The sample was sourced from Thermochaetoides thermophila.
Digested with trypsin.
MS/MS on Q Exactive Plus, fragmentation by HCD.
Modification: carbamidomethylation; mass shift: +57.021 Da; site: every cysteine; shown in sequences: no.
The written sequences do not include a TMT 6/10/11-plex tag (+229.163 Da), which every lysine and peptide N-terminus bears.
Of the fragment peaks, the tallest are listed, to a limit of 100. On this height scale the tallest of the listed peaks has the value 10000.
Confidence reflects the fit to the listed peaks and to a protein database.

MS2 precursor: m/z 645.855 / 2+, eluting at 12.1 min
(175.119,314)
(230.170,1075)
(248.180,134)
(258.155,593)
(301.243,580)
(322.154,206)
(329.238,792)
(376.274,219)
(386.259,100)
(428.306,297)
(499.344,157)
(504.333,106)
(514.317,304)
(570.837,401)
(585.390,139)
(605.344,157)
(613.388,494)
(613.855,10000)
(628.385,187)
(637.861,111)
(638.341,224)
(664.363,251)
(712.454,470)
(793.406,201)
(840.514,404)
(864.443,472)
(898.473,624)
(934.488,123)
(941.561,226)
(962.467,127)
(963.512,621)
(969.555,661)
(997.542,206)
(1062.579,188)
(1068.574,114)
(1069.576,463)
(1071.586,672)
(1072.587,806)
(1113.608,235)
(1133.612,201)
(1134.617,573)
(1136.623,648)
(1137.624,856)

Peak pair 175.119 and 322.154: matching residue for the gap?
Subtraction gives 147.035, which matches the residue mass of methionine (M) with oxidation (147.035).

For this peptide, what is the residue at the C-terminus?
Residue: arginine (R).

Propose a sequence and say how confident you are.
VGQVVQEM(ox)R
P(correct): 99%

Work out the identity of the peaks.
175.119: y1
230.170: tag ion
258.155: y2-CH4SO
301.243: a1
322.154: y2
329.238: b1
386.259: b2
514.317: b3
585.390: a4
613.388: b4
613.855: prec-CH4SO²⁺
712.454: b5
840.514: b6
898.473: y8-CH4SO
941.561: a7
962.467: y8
969.555: b7

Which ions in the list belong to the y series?
y1, y2 and y8.

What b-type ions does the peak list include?
b1, b2, b3, b4, b5, b6 and b7.